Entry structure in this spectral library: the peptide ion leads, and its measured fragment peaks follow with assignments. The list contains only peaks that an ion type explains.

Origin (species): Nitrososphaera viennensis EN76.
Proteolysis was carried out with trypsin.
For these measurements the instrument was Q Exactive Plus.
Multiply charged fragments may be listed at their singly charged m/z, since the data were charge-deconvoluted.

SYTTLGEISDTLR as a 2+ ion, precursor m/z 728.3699
136.0756  0.08 = imm. Y
175.1069  0.02 = internal TT-CO
175.1197  0.08 = y1
185.0920  0.13 = internal TT-H2O
187.1439  0.05 = internal TL-CO
203.1026  0.05 = internal TT
215.1391  0.02 = internal TL
223.1076  0.52 = a2
237.1241  0.01 = internal YT-CO
251.1025  0.30 = b2
265.1186  0.02 = internal YT
288.2028  0.02 = y2
300.1554  0.03 = internal LGE
334.1396  0.11 = b3-H2O
352.1500  0.10 = b3
389.2505  0.12 = y3
435.1872  0.21 = b4-H2O
453.1981  0.02 = b4
504.2824  0.05 = y4
548.2729  0.04 = b5-H2O
591.3085  0.22 = y5
704.3932  0.24 = y6
719.3656  0.02 = parent-H2O 2+
833.4353  0.14 = y7
847.4265  0.03 = b8-H2O
872.4402  0.03 = y8-H2O
890.4568  1.00 = y8
1003.5404  0.30 = y9
1104.5875  0.22 = y10
1205.6364  0.21 = y11
Estimated probability: 99%